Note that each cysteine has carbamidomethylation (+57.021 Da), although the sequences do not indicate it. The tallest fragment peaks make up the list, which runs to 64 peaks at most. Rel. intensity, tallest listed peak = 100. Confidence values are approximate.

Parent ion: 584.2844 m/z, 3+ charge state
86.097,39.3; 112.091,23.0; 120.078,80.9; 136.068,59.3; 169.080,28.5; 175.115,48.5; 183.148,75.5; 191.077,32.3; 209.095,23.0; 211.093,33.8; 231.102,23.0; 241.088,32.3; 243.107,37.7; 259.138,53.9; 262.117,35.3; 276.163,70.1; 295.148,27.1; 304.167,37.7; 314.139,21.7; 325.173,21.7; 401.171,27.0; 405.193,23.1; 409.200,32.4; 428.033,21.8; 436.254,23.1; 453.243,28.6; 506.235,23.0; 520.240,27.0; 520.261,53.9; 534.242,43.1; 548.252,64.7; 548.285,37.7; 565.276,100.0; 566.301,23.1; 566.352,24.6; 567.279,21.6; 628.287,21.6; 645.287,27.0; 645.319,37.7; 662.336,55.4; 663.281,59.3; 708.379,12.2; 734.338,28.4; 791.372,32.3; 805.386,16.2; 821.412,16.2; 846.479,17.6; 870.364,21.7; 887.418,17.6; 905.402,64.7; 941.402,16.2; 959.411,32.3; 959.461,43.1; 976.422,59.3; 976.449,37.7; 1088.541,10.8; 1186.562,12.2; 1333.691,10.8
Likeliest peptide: VGFFNPIANGAEEETR (very high, 99%)
Precursor error: -0.5 ppm | Matched intensity: 43% | Bonds covered: 9 of 15 | Stretches of unproven order: V1-F3, F4-N5, N9-G10, T15-R16
Assigned peaks: 276.163 y(2) +TR, 534.242 y(4) +EE, 734.338 y(6) +AE, 905.402 y(8) +NG, 976.422 y(9) +A, 1186.562 y(11) +PI, 304.167 b(3) +VGF, 565.276 b(5) +FN, 662.336 b(6) +P, 1088.541 b(11), 259.138 y(2)-NH3, 645.287 y(5)-H2O, 959.411 y(9)-NH3, 548.252 b(5)-NH3, 243.107 int. ANG, 453.243 int. PIANG, 506.235 int. FFNP, 86.097 immonium L/I, 120.078 immonium F

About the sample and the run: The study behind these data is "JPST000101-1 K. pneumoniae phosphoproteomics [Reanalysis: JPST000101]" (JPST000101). The sample under study is from Klebsiella pneumoniae. The protease here was trypsin. The measurements were made on TripleTOF 5600.